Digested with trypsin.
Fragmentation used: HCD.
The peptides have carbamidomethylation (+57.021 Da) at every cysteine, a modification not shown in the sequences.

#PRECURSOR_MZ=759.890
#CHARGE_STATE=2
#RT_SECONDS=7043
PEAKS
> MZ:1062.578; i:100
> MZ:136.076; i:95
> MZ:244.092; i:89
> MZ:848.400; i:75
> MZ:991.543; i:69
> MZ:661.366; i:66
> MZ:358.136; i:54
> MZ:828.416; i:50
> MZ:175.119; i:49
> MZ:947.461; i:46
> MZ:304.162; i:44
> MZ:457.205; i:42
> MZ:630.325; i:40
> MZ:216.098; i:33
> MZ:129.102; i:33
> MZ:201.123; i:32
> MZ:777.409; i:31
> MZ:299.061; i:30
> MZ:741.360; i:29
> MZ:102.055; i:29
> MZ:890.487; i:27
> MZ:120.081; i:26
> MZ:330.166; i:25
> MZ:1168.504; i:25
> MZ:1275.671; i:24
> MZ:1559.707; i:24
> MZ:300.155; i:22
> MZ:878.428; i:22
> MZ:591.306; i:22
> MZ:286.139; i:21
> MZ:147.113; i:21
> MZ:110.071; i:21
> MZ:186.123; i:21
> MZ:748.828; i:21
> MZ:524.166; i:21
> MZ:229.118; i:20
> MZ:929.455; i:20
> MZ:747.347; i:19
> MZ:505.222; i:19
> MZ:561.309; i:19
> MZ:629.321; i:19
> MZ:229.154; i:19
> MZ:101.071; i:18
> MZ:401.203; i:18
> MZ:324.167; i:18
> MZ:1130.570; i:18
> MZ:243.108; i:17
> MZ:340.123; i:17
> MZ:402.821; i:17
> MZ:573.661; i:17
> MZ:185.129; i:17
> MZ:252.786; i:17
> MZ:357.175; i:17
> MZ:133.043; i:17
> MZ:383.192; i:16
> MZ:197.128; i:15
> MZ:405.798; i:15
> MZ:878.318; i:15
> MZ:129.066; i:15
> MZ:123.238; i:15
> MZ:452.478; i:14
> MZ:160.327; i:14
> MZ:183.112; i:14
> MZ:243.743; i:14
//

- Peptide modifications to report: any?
  No, none to report.

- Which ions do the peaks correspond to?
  {"175.119": "y1 +R", "304.162": "y2 +E", "591.306": "y5 +SSL", "777.409": "y7 +SV", "890.487": "y8 +L", "991.543": "y9 +T", "1062.578": "y10 +A", "244.092": "b2 +NE", "358.136": "b3 +N", "457.205": "b4 +V", "340.123": "b3-H2O", "216.098": "a2", "330.166": "internal-SLE", "102.055": "imm E"}

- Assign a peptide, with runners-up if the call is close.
  NENVATLSVSSLER
Chance of being right: 0.99

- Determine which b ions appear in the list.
  b2, b3 and b4.

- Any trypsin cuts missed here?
  None present.

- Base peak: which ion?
  At m/z 1062.578: y10, corresponding to the last 10 residues (ATLSVSSLER), charge 1+.